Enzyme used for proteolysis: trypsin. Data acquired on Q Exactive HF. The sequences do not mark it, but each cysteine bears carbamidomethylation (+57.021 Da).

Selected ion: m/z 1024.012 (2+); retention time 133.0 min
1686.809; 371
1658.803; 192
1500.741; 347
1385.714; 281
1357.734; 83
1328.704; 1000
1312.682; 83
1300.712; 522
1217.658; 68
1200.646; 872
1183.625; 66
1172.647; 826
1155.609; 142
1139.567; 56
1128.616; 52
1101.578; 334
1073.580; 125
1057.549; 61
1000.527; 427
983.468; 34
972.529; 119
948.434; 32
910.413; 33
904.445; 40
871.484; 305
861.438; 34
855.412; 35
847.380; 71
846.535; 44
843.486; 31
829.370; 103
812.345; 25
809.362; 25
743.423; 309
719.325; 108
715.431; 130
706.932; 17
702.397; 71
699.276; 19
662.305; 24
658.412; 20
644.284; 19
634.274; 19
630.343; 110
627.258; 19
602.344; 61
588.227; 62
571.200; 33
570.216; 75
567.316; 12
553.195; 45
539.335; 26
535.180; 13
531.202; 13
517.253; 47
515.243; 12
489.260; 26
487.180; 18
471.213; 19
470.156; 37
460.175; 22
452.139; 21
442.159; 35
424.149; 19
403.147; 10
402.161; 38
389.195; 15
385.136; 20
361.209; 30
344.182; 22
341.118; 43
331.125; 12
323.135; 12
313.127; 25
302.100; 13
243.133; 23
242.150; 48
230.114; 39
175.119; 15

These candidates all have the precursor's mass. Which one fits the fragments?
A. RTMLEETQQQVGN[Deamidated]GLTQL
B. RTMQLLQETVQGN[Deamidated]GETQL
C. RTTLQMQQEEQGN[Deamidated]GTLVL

It's B: RTMQLLQETVQGN[Deamidated]GETQL. Matches among the b and y ions: 4 for A, 17 for B and 0 for C.

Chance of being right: 0.99
Assigned peaks: 230.11 is internal-TQ, 242.15 is y2-H2O, 243.13 is y2-NH3, 302.10 is internal-N[Deamidated]GE, 344.18 is y3-NH3, 361.21 is y3, 389.20 is b3, 403.15 is internal-N[Deamidated]GET, 489.26 is a4, 517.25 is b4, 602.34 is a5, 630.34 is b5, 644.28 is y6-H2O, 662.31 is y6, 715.43 is a6, 719.33 is y7, 743.42 is b6, 829.37 is y8-H2O, 843.49 is a7, 847.38 is y8, 871.48 is b7, 972.53 is a8, 1000.53 is b8, 1073.58 is a9, 1101.58 is b9, 1172.65 is a10, 1183.63 is b10-NH3, 1200.65 is b10, 1300.71 is a11, 1328.70 is b11, 1357.73 is a12, 1385.71 is b12, 1500.74 is b13, 1658.80 is y15, 1686.81 is b15